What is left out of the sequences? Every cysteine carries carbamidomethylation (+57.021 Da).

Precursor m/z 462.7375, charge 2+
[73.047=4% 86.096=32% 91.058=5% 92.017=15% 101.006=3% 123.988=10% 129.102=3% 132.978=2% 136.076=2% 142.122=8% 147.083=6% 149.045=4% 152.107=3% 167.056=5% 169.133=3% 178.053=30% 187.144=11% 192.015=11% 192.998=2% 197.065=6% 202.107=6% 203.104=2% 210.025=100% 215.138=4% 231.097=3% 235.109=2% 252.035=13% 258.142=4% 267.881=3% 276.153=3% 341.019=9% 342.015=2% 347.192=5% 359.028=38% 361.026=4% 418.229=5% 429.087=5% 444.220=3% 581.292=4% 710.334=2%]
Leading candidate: LTEYAAEK, probability 0.99
PTMs: none
Elemental formula: C41H65N9O15
Backbone bonds with an ion: 5 of 7
Taxon: Streptococcus pneumoniae
Order taken from the database: L1-T2, E7-K8
Annotated peaks:
[73.047=4% [?] 86.096=32% [immonium L/I] 91.058=5% [?] 92.017=15% [?] 101.006=3% [?] 123.988=10% [?] 129.102=3% [y1-H2O+] 132.978=2% [?] 136.076=2% [immonium Y] 142.122=8% [?] 147.083=6% [?] 149.045=4% [?] 152.107=3% [?] 167.056=5% [?] 169.133=3% [?] 178.053=30% [?] 187.144=11% [a2+] 192.015=11% [?] 192.998=2% [?] 197.065=6% [?] 202.107=6% [?] 203.104=2% [?] 210.025=100% [?] 215.138=4% [b2+] 231.097=3% [?] 235.109=2% [?] 252.035=13% [?] 258.142=4% [y2-H2O+] 267.881=3% [?] 276.153=3% [y2+] 341.019=9% [?] 342.015=2% [?] 347.192=5% [y3+] 359.028=38% [?] 361.026=4% [?] 418.229=5% [y4+] 429.087=5% [?] 444.220=3% [?] 581.292=4% [y5+] 710.334=2% [y6+]]

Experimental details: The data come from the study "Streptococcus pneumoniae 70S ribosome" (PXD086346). The biological material was derived from Streptococcus pneumoniae TIGR4. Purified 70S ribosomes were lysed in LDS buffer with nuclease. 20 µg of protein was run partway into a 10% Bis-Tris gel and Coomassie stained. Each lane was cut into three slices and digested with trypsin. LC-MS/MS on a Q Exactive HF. The sample: strain: TIGR4; material: purified 70S ribosome; extract: in-gel trypsin digest, three gel slices. Proteins were subjected to digestion with trypsin. The data come from Q Exactive HF.